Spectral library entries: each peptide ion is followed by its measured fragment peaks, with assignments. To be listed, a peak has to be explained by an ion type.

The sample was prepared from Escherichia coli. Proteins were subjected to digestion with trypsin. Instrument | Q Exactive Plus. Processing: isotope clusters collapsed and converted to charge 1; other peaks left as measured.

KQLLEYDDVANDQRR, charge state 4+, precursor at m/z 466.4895
102.055 ... 10 imm E
136.076 ... 97 imm Y
143.118 ... 5 int(VA-CO)
171.113 ... 4 int(VA)
175.119 ... 9 y1
187.108 ... 5 int(DV-CO)
215.102 ... 2 int(DV)
230.143 ... 13 y3^2
231.061 ... 2 int(DD)
240.134 ... 4 b2-NH3
242.150 ... 2 int(QL)
243.134 ... 2 int(LE)
257.160 ... 2 b2
279.097 ... 4 int(YD)
330.130 ... 3 int(DDV)
344.678 ... 3 y5^2
352.233 ... 2 b3-H2O
353.220 ... 2 b3-NH3
355.232 ... 2 int(QLL)
370.246 ... 17 b3
483.329 ... 19 b4
612.372 ... 25 b5
671.316 ... 5 y5-NH3
690.807 ... 8 y11^2
742.358 ... 5 y6-NH3
759.385 ... 47 y6
858.454 ... 55 y7
973.481 ... 83 y8
1070.493 ... 8 y9-H2O
1088.508 ... 100 y9
1233.557 ... 3 y10-H2O
1251.570 ... 57 y10
1362.599 ... 11 y11-H2O
Est. probability: 0.99